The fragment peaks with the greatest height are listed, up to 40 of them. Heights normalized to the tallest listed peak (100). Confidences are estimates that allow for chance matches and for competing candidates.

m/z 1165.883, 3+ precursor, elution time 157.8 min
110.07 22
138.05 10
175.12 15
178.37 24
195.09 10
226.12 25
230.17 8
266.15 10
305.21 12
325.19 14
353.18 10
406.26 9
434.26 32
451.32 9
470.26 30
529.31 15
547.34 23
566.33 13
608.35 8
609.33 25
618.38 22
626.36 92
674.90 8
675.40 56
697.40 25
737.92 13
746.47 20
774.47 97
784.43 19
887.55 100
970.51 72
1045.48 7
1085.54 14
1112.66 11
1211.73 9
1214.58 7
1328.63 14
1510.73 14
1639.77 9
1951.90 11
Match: (tmtpro)-ELAGVLPQVHGS(ph)WES(ph)LNEDWSAPPASVR
Confidence: near certain
Elemental formula: C143[13C]7H230N38[15N]2O52P2
Matched intensity: 88%
Cleavages seen: 18 of 27
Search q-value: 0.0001
Measured neutral mass: 3494.627 Da
Order taken from the database: P7-Q8, G11-L16, P24-V27
Ions assigned: 887.55 [b6], 774.47 [b5], 626.36 [y6], 970.51 [y9], 675.40 [b4], 434.26 [b1], 697.40 [y7], 226.12 [internal PQ], 609.33 [y6-NH3], 547.34 [b2], 110.07 [imm. H], 618.38 [b3], 746.47 [a5], 784.43 [y8], 175.12 [y1], 529.31 [y5], 1510.73 [y14-H3PO4], 1328.63 [y12], 325.19 [internal PQV], 1085.54 [y10], 737.92 [b12-H3PO4 2+], 305.21 [tag ion], 1112.66 [b8], 195.09 [internal HG], 266.15 [internal APP], 353.18 [internal SAPP], 406.26 [a1], 1639.77 [y15-H3PO4], 1211.73 [b9], 608.35 [y6-H2O], 674.90 [b10 2+], 1214.58 [y11]

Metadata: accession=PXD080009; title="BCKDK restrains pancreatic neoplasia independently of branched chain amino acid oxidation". The biological source of the sample is Mus musculus. Recorded for this sample: material: pancreas tissue; extract: phosphopeptide enrichment (Fe-NTA). Protease used: trypsin. Measured on Orbitrap Fusion Lumos (HCD).